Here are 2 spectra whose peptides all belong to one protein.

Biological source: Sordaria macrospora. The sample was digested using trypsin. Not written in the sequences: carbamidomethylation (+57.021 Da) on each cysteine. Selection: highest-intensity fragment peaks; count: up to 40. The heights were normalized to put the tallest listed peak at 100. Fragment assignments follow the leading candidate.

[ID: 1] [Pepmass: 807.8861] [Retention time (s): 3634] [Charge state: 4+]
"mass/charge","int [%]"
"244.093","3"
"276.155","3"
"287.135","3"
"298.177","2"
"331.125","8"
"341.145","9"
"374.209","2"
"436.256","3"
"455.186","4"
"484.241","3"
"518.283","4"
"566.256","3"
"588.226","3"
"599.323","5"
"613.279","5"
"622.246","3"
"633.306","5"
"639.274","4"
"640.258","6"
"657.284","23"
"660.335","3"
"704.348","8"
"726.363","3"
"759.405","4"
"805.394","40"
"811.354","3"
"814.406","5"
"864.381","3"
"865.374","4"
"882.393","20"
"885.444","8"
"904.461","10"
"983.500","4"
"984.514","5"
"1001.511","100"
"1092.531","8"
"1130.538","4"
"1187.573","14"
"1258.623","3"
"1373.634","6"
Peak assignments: y2 276.155 | y4 518.283 | y5 633.306 | y6 704.348 | y7 805.394 | y8 904.461 | y9 1001.511 | y10 1130.538 | y11 1187.573 | y12 1258.623 | y13 1373.634 | b6 657.284 | b8 811.354 | b9 882.393 | b11 1092.531 | y9-H2O 983.500 | b6-H2O 639.274 | b6-NH3 640.258 | b9-H2O 864.381 | b9-NH3 865.374 | NE internal 244.093 | SQA internal 287.135 | PVT internal 298.177 | SQD internal 331.125 | PNE internal 341.145 | PLY internal 374.209 | PGAPL internal 436.256 | NPNE internal 455.186 | PVTAD internal 484.241 | PNEPGA internal 566.256 | PVTADE internal 613.279 | PLYSQA internal 660.335
Proposed sequence: TTNPNEPGAPLYSQAVSQDAGEPVTADEIEK [0.99]

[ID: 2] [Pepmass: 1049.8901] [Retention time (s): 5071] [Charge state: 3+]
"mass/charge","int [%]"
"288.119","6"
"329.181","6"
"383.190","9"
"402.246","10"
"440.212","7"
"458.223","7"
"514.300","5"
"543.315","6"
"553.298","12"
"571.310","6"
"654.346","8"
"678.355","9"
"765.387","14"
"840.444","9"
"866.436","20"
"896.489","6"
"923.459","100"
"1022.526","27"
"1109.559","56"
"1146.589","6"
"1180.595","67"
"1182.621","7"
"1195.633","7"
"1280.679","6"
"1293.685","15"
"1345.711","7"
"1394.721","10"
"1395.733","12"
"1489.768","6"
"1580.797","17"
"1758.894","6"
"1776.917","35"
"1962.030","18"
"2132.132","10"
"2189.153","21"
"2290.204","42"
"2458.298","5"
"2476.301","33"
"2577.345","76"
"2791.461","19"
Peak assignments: y4 402.246 | y6 678.355 | y7 765.387 | y8 866.436 | y9 923.459 | y10 1022.526 | y11 1109.559 | y12 1180.595 | y13 1293.685 | y14 1394.721 | y16 1580.797 | y17^2 840.444 | y18 1776.917 | y20 1962.030 | y22 2132.132 | y23 2189.153 | y24 2290.204 | y26 2476.301 | y27 2577.345 | y28^2 1345.711 | y29 2791.461 | b5 458.223 | b6 571.310 | y18-H2O 1758.894 | y26-H2O 2458.298 | y27-NH3^2 1280.679 | b5-H2O 440.212 | b6-H2O 553.298 | b7-H2O 654.346 | a6 543.315 | GET internal 288.119 | TGGL internal 329.181 | PVGE internal 383.190 | y14 13C 1395.733
Proposed sequence: GIGETITSVTGGLGKPVGETIASVGTSFEGAVR [0.99]

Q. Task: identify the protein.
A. Uncharacterized protein (SMACR_01450, A0A8S8ZVA0).

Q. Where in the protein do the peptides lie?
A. TTNPNEPGAPLYSQAVSQDAGEPVTADEIEK (2-32), GIGETITSVTGGLGKPVGETIASVGTSFEGAVR (124-156).

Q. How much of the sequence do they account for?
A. They cover 36% of the protein, 64 of its 177 residues.